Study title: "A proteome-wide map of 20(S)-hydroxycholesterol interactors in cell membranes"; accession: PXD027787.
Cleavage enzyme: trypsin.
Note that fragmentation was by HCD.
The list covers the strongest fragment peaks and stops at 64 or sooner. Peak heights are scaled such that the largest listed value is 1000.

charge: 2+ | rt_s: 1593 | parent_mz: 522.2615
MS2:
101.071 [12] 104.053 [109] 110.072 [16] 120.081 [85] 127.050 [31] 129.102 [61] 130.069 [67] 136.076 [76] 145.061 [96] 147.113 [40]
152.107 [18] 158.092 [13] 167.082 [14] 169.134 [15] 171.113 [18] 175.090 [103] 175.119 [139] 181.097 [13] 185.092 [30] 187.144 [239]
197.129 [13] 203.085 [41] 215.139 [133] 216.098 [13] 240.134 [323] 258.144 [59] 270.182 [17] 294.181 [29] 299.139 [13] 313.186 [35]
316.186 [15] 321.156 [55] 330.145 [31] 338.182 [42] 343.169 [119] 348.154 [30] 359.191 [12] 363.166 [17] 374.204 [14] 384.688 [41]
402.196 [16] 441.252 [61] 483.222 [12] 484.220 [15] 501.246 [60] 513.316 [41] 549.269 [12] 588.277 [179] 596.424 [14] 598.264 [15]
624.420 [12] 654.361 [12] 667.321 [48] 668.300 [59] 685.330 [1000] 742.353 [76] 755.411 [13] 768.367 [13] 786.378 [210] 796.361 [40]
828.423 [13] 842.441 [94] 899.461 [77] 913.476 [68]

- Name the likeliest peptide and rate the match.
  [Carbamyl]-TLTPSYYR
Chance of being right: 90%

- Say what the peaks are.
  136.076: imm Y
145.061: b1
158.092: y1-NH3
167.082: PS-H2O internal
175.119: y1
185.092: PS internal
187.144: LT-CO internal
197.129: LT-H2O internal
215.139: LT internal
240.134: b2-H2O
258.144: b2
321.156: y2-NH3
330.145: PSY-H2O internal
338.182: y2
343.169: y5^2+
348.154: PSY internal
359.191: b3
384.688: y6-H2O^2+
484.220: y3-NH3
501.246: y3
588.277: y4
667.321: y5-H2O
668.300: y5-NH3
685.330: y5
768.367: y6-H2O
786.378: y6
899.461: y7

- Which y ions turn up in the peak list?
  y1, y2, y3, y4, y5, y6 and y7.

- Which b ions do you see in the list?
  b1, b2 and b3.

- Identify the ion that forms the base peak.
  Peak m/z 685.330 -> y5: the last 5 residues (PSYYR), charge 1+.

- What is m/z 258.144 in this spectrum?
  The m/z 258.144 peak is b2, meaning the first 2 residues (TL), charge 1+.